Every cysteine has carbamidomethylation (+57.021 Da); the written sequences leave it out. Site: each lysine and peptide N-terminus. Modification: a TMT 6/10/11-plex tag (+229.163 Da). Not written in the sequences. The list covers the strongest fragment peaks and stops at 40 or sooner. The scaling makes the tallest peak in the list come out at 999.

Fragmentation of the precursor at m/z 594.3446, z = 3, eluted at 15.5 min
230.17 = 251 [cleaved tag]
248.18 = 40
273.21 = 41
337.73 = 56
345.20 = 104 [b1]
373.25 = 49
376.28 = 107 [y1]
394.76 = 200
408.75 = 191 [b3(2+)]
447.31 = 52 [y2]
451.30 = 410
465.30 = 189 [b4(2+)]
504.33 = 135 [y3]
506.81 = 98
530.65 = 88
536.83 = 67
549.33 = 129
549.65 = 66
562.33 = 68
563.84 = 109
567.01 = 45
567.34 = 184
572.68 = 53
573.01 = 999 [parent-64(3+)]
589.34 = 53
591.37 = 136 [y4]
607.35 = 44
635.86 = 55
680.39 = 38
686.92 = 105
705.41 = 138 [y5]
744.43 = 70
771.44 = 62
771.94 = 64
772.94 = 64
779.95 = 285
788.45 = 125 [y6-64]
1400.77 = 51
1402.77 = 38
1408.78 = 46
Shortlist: {"DKNLM(ox)NSGAK": 0.99}
Modifications: oxidation on M5
Precursor mass error: -0.1 ppm
Matched intensity: 48%
Bond coverage: 8 of 9
Neutral mass: 1780.012 Da
Order not fixed by the main ion series: K2-N3

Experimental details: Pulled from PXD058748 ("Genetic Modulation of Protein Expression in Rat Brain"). Taxon: Rattus norvegicus. Sample details: material: whole brain. Proteolysis: trypsin. For these measurements the instrument was Orbitrap Fusion and fragmentation was done by HCD.